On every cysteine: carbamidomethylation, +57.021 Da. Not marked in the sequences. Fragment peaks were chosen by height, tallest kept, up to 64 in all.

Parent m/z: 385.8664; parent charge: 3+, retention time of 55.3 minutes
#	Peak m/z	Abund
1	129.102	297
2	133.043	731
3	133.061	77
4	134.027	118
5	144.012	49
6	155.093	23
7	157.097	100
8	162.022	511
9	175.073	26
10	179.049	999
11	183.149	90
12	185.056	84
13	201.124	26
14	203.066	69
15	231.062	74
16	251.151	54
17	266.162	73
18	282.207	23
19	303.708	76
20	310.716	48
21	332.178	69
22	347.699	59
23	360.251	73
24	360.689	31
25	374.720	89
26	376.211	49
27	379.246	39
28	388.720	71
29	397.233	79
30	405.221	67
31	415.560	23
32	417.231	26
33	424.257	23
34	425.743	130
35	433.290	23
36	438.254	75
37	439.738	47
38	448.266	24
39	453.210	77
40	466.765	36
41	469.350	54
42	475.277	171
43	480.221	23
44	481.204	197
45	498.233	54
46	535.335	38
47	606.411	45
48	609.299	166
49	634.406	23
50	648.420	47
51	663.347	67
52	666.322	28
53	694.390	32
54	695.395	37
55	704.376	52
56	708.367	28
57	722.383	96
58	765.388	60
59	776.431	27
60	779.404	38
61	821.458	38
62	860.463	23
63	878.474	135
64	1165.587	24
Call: DDLHKIVGVC (secure, 99%)
Elemental formula: C49H82N14O16S
Calculated monoisotopic mass: 1154.5754 Da
Intensity explained: 45%
Backbone bonds with an ion: 7 of 9
Neutral mass: 1154.577 Da
Order not fixed by the main ion series: L3-H4
Peaks accounted for:
mz,ion
179.05,y(1)
231.06,b(2)
481.20,b(4)
609.30,b(5)
722.38,b(6)
821.46,b(7)
878.47,b(8)
439.74,b(8)^2
704.38,b(6)-H2O
860.46,b(8)-H2O
203.07,a(2)
453.21,a(4)
694.39,a(6)
379.25,LHK internal
133.04,immonium C(cam)

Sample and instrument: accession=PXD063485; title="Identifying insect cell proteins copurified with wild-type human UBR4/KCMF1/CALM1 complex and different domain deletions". The sample originates from Trichoplusia ni. Recorded for this sample: strain: High Five cells; material: purified recombinant human UBR4/KCMF1/CALM1 complex with copurified insect proteins; extract: HisTrap affinity and size-exclusion purification. Proteins were digested with Asp-N. The peptide ions were fragmented by HCD; the mass spectrometer was Orbitrap Exploris 480.